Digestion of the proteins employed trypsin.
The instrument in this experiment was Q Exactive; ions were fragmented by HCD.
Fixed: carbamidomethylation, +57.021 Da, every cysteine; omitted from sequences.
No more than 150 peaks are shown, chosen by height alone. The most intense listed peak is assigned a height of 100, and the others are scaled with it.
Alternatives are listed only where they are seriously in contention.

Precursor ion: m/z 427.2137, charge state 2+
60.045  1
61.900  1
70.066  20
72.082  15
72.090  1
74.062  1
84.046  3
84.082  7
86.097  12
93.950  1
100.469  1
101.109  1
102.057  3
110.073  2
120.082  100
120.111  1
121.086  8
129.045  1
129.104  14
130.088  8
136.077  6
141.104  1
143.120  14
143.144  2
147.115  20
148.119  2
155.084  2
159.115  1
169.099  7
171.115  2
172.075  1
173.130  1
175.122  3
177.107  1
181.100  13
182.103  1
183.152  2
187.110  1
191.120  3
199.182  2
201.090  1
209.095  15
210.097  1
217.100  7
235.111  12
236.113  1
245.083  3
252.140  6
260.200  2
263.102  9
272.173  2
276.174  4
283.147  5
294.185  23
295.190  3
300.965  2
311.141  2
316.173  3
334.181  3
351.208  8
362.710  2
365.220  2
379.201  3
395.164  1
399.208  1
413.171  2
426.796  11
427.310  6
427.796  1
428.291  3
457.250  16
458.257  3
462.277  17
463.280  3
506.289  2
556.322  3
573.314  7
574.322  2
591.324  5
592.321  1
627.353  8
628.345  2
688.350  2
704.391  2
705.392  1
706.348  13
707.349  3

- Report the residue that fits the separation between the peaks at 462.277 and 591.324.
  The separation is 129.047, consistent with glutamate (E) at residue mass 129.043.

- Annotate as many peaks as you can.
  Imm-P 70.066, Imm-E-H2O 84.046, Imm-K-NH3 84.082, Imm-K 101.109, Imm-E 102.057, Imm-F 120.082, Imm-F 13C 121.086, y(1)-H2O 129.104, y(1)-NH3 130.088, internal-PA-CO 141.104, y(1) 147.115, y(1) 13C 148.119, internal-PA 169.099, a(2) 235.111, a(2) 13C 236.113, y(2)-H2O 276.174, y(2) 294.185, y(2) 13C 295.190, y(3) 365.220, internal-DEPA 413.171, y(4) 462.277, y(4) 13C 463.280, y(5)-H2O 573.314, y(5)-H2O 13C 574.322, y(5) 591.324, y(6) 706.348, y(6) 13C 707.349

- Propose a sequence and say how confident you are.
  FDEPAFK
P(correct): 99%
Not ruled out: none

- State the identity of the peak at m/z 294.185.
  The peak at m/z 294.185 is the ion y(2), which here means the last 2 residues (FK), charge 1+.

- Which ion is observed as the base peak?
  Peak m/z 120.082 -> Imm-F: the immonium ion of phenylalanine.

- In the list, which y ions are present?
  y1, y2, y3, y4, y5 and y6.

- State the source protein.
  Endoplasmic reticulum aminopeptidase 1 (ERAP1, Q9NZ08), residues 194 to 200 (shared; other genes: 1).